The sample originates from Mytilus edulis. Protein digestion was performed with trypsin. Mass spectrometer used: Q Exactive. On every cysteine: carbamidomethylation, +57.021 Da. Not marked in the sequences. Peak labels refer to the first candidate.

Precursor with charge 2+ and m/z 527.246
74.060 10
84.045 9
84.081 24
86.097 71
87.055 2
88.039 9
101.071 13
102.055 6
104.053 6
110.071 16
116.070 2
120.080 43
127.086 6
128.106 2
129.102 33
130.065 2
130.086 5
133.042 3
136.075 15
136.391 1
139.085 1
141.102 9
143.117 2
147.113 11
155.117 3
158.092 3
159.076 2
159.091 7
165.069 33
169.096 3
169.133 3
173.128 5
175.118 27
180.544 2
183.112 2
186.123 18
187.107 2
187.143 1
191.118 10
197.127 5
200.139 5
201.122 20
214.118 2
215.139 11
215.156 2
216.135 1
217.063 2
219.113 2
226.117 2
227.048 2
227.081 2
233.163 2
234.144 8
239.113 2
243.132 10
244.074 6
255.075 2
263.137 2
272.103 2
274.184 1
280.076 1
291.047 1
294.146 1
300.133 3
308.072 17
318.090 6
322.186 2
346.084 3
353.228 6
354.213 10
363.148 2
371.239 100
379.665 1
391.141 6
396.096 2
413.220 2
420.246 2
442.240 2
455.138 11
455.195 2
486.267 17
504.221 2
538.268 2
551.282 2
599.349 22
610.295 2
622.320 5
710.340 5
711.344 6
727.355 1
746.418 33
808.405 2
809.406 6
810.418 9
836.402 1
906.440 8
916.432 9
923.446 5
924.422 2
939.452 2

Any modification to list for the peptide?
Yes; oxidation on M1.

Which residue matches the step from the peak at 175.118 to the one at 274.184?
The residue mass of valine (V) is 99.068, which matches the gap of 99.066.

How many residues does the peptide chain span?
Number of residues: 8.

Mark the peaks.
86.097 L/I immonium, 88.039 D immonium, 104.053 M immonium, 120.080 F immonium, 133.042 C(cam) immonium, 158.092 y1-NH3, 169.133 internal PV-CO, 175.118 y1, 197.127 internal PV, 244.074 b2-CH4SO, 274.184 y2, 280.076 a2, 308.072 b2, 353.228 y3-H2O, 354.213 y3-NH3, 371.239 y3, 391.141 b3-CH4SO, 455.138 b3, 486.267 y4, 599.349 y5, 746.418 y6, 906.440 y7

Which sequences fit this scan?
{"M[+15.9949]CFIDPVR": 0.99}

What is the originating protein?
Zinc finger FYVE domain-containing protein 21 (MEDL_39114, A0A8S3SX17), residues 82 to 89.

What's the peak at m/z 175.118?
The identity of the m/z 175.118 peak is y1: the last residue (R), charge 1+.

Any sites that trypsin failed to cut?
None present.